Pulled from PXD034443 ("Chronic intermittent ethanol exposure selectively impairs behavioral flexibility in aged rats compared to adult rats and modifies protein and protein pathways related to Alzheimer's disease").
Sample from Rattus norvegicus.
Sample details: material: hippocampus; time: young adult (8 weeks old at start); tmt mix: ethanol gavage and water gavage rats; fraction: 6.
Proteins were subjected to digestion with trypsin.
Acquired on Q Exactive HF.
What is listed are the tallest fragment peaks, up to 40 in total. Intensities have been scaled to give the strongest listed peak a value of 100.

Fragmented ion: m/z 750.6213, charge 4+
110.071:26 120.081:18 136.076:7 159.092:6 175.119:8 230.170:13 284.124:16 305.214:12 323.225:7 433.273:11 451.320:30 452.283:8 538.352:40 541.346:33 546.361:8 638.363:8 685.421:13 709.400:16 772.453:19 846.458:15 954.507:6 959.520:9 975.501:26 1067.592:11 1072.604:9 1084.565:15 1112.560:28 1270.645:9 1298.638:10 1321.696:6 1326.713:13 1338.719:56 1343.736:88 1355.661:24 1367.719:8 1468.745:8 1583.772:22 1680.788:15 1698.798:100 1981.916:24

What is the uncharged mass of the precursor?
Evaluating 4 × (m/z − 1.00728) gives 2998.456 Da.

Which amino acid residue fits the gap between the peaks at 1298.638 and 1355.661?
The residue mass of glycine (G) is 57.021, which matches the gap of 57.023.

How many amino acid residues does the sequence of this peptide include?
Length: 20 residues.

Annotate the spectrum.
y_1 (451.32) | y_2 (538.35) | y_3 (685.42) | y_4 (772.45) | b_1 (452.28) | b_2 (638.36) | b_3 (709.40) | b_4 (846.46) | b_5 (975.50) | b_6 (1112.56) | b_7 (1298.64) | b_8 (1355.66) | b_9 (1468.75) | b_10 (1583.77) | b_11 (1698.80) | b_14 (1981.92) | b_11-H2O (1680.79) | a_6 (1084.57) | a_7 (1270.65) | DPA internal (284.12) | imm H (110.07) | imm F (120.08) | imm W (159.09) | intact tag (305.21)

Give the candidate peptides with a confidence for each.
  [TMTpro]-FWAHEHWGLDDPADVM[Oxidation]SFSK[TMTpro] [very strong, 99%]

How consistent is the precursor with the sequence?
From the calculated m/z, 750.6215, an error of -0.3 ppm follows.